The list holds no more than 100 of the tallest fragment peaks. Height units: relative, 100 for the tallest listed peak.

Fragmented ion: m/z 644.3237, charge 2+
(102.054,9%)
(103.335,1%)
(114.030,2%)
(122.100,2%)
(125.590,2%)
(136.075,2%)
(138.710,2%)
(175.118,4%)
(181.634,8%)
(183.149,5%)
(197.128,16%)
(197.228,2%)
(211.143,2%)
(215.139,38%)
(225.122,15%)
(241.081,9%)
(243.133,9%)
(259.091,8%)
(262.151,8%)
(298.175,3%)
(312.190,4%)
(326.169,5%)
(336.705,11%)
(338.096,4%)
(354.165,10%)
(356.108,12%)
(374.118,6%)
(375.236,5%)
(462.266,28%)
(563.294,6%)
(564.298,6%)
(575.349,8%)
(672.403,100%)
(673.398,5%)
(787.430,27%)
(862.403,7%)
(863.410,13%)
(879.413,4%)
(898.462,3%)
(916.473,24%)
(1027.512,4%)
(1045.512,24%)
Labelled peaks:
  672.40 y6
  215.14 a2
  462.27 y4
  787.43 y7
  1045.51 y9
  916.47 y8
  225.12 b2-18
  356.11 int EED-18
  336.71 y6^2+
  354.17 b3-18
  243.13 b2
  102.05 a1
  241.08 int EE-18
  262.15 y2
  259.09 int EE
  575.35 y5
  374.12 int EED
  375.24 y3
  183.15 int PI-28
  326.17 int DPI
  175.12 y1
  1027.51 y9-18
  898.46 y8-18
  298.18 int PIS
  211.14 int PI
Proposed peptide: ELEEDPISLSR - firm
Modified residues: none | Precursor error: -2.0 ppm | Explained intensity: 82% | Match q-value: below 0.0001

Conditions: The analysed material came from Arabidopsis thaliana. The sample: genotype: DCS1 overexpression (YFP tag); treatment: immunoprecipitation bait DCS1 (YFP tag). Proteolysis was carried out with trypsin. MS/MS on Orbitrap Fusion, fragmentation by HCD.